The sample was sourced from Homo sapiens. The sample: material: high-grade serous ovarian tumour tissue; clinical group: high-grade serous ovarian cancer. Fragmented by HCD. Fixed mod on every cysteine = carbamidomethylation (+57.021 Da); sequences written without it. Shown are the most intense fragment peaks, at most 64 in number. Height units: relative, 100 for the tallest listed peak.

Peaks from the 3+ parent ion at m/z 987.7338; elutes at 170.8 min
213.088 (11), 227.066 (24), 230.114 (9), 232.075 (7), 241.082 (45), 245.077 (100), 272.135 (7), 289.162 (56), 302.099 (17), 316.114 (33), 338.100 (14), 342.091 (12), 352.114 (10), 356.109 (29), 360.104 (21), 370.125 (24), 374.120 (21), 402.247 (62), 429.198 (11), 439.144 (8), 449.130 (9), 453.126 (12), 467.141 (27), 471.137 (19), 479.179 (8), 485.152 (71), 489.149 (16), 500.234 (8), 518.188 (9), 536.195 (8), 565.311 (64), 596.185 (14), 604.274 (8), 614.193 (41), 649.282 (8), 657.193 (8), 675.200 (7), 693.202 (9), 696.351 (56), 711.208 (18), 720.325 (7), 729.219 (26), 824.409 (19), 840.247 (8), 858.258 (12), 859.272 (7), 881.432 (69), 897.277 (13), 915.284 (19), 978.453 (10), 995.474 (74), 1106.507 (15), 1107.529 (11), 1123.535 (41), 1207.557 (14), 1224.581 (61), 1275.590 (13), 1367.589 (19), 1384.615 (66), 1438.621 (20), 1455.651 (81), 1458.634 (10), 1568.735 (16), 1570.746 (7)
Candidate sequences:
* [-17.0265]-QEEDEDEGYGEEIACTQNGQMYLNR (very strong)
PTMs: cyclisation to pyroglutamate on the N-terminus | Monoisotopic mass: 2960.1713 Da | Share of listed intensity explained: 88% | Species: Homo sapiens | Residues the ladder does not order: Q1-E2, Y9-E12, N24-R25
Interpreted peaks:
245.077 → internal ED
1455.651 → y_12
995.474 → y_8
485.152 → b_4
881.432 → y_7
1384.615 → y_11
565.311 → y_4
402.247 → y_3
1224.581 → y_10
289.162 → y_2
696.351 → y_5
241.082 → b_2
1123.535 → y_9
614.193 → b_5
316.114 → internal GEE
356.109 → internal EED-H2O
467.141 → b_4-H2O
729.219 → b_6
370.125 → b_3
227.066 → internal ED-H2O
374.120 → internal EED
360.104 → internal DED
1438.621 → y_12-NH3
915.284 → b_8
1367.589 → y_11-NH3
824.409 → y_6
711.208 → b_6-H2O
302.099 → internal DEG
1568.735 → y_13
489.149 → internal EDED
1106.507 → y_9-NH3
596.185 → b_5-H2O
1207.557 → y_10-NH3
897.277 → b_8-H2O
858.258 → b_7
342.091 → internal DED-H2O
429.198 → internal GEEI
213.088 → a_2
352.114 → b_3-H2O
978.453 → y_8-NH3
230.114 → internal TQ
479.179 → internal YGEE
840.247 → b_7-H2O
272.135 → y_2-NH3
232.075 → internal AC